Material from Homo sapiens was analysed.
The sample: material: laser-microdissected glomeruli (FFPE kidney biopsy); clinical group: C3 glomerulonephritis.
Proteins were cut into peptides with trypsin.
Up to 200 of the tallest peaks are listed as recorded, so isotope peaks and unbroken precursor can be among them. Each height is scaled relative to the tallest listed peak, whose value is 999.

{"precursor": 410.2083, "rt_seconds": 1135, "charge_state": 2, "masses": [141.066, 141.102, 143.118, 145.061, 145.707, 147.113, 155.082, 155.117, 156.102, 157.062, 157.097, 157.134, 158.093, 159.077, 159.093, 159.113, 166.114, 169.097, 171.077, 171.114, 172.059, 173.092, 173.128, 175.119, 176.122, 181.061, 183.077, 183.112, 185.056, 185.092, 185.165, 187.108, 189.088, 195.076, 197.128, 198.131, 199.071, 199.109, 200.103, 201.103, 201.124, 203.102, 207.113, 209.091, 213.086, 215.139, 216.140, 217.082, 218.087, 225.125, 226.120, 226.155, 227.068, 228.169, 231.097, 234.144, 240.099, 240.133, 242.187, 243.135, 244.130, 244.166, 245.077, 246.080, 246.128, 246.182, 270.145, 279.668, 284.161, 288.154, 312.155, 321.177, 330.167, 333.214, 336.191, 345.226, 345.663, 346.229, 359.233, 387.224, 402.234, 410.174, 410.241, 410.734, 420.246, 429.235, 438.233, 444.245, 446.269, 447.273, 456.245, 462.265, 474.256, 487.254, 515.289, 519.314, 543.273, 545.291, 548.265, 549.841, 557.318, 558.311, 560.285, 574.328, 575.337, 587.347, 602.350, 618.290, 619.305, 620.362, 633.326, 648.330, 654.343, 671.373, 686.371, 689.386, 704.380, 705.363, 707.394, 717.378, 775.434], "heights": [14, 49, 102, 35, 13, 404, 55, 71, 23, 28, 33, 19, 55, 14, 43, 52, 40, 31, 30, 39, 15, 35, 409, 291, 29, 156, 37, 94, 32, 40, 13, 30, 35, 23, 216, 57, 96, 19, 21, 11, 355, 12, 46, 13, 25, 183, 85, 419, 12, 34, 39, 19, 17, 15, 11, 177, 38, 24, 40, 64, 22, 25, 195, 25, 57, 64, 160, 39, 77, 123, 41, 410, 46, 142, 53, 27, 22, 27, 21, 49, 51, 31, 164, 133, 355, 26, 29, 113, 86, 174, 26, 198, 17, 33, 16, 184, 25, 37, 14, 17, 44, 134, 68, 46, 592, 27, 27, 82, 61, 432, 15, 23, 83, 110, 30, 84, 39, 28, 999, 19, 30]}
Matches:
* DEIESVK 99%
Mass error: -0.1 ppm | Intensity explained: 21% | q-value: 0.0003 | Protein: Integrin beta-3 (ITGB3, P05106) | Location: 663-669 | Precursor neutral mass: 818.402 Da | Order not shown by the fragments: I3-E4
What each peak is: 147.113 y(1); 217.082 a(2); 218.087 a(2) isotope; 227.068 b(2)-H2O; 228.169 y(2)-H2O; 245.077 b(2); 246.080 b(2) isotope; 246.182 y(2); 330.167 a(3); 333.214 y(3); 429.235 int(IESV); 444.245 y(4)-H2O; 558.311 y(5)-NH3; 575.337 y(5); 686.371 y(6)-H2O; 704.380 y(6)
Probably mixed in: ISTVVSSK (2+, m/z 410.74): 201.124 b(2); 234.144 y(2); 321.177 y(3); 420.246 y(4); 519.314 y(5); 620.362 y(6); 707.394 y(7)